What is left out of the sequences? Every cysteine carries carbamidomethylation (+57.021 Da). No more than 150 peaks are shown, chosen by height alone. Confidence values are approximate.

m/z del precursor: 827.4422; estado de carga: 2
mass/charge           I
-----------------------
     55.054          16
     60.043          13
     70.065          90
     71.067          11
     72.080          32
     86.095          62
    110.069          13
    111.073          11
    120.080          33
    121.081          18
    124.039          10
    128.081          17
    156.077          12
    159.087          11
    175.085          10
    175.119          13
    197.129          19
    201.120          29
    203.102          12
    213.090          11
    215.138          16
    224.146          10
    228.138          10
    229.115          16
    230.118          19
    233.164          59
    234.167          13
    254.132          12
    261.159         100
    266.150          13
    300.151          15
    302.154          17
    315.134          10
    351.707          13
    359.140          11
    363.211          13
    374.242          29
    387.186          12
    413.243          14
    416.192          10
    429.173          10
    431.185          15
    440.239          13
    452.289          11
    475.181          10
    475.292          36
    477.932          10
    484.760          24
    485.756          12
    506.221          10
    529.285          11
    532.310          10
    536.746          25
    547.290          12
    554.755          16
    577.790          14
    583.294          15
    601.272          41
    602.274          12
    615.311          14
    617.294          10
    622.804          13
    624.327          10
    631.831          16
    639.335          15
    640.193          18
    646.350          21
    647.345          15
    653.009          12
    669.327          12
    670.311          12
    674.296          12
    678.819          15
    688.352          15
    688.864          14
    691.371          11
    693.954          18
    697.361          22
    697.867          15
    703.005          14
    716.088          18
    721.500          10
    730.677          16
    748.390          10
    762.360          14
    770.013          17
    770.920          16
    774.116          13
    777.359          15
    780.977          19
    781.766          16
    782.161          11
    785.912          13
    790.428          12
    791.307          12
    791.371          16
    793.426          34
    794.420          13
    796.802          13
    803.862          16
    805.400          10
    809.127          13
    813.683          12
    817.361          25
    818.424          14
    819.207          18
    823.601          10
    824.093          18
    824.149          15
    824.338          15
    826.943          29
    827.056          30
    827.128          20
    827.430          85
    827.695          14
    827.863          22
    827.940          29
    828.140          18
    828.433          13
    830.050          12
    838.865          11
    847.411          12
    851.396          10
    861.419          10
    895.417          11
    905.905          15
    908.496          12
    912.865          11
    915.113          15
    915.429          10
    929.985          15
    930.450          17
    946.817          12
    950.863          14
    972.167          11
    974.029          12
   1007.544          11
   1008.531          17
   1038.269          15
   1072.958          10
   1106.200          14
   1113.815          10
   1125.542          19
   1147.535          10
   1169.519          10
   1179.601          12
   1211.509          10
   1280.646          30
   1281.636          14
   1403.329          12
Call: FLLTGDTLFVESVGR
Confidence: 0.99
PTMs: none | Chemical formula: C76H120N18O23 | Calculated mass: 1652.8774 Da | Precursor error: -4.5 ppm | Bonds covered: 10 of 14 | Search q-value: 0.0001 | Measured neutral mass: 1652.870 Da
Labelled peaks: 72.080 -> Imm-V | 86.095 -> Imm-L/I | 120.080 -> Imm-F | 175.119 -> y1 | 233.164 -> a2 | 234.167 -> a2 iso1 | 261.159 -> b2 | 374.242 -> b3 | 387.186 -> int. LTGD | 475.292 -> b4 | 532.310 -> b5 | 547.290 -> y5 | 631.831 -> y12-H2O^2+ | 646.350 -> y6 | 688.352 -> y13-H2O^2+ | 688.864 -> y13-NH3^2+ | 697.361 -> y13^2+ | 697.867 -> y13^2+ iso1 | 748.390 -> b7 | 793.426 -> y7 | 818.424 -> precursor-H2O^2+ | 1007.544 -> y9 | 1008.531 -> b9 | 1179.601 -> y11 | 1280.646 -> y12

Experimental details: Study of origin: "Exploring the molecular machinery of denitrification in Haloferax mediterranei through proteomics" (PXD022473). Sample source (organism): Haloferax mediterranei ATCC 33500. Conditions of this sample: strain: R-4 (ATCC 33500); material: membrane fraction (detergent micelles); genotype: wild type; treatment: anaerobic with 50 mM nitrate (denitrifying); time: 6 days anaerobic incubation; medium: 20% salt water with 0.5% yeast extract; extract: Triton X-100 solubilised membrane proteins; method: reversed-phase peptide LC, positive ESI QTOF, Auto MS/MS. enzyme=trypsin. Fragmentation method: CID.